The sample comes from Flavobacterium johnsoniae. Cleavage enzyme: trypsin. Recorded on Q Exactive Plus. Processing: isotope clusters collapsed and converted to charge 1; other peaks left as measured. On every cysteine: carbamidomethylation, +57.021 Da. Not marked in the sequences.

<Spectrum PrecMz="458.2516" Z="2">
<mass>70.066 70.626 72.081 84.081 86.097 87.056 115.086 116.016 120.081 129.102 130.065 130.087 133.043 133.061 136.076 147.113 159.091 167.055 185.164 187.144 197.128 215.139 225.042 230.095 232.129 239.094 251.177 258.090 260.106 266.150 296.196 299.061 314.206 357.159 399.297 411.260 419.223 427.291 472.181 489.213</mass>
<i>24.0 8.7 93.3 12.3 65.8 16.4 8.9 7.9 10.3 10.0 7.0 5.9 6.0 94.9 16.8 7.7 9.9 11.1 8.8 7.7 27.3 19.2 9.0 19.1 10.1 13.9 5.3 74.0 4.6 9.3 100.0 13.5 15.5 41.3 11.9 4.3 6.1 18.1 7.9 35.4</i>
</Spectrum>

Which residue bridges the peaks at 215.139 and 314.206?
It works out to 99.067, which fits valine (V) (residue mass 99.068).

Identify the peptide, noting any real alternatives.
LTVIPCVN
Match probability: 98%

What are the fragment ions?
70.066 = Imm-P | 72.081 = Imm-V | 86.097 = Imm-L/I | 87.056 = Imm-N | 133.043 = Imm-C(cam) | 133.061 = y1 | 187.144 = a2 | 197.128 = b2-H2O | 215.139 = b2 | 230.095 = internal-PC-CO | 232.129 = y2 | 258.090 = internal-PC | 260.106 = internal-CV | 296.196 = b3-H2O | 314.206 = b3 | 357.159 = internal-PCV | 399.297 = a4 | 411.260 = internal-TVIP | 427.291 = b4 | 472.181 = y4-NH3 | 489.213 = y4

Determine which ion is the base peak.
m/z 296.196 is assigned as b3-H2O, that is, the first 3 residues (LTV), charge 1+ after loss of water.

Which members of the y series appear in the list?
y1, y2 and y4.

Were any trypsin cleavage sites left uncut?
Missed cleavages: none.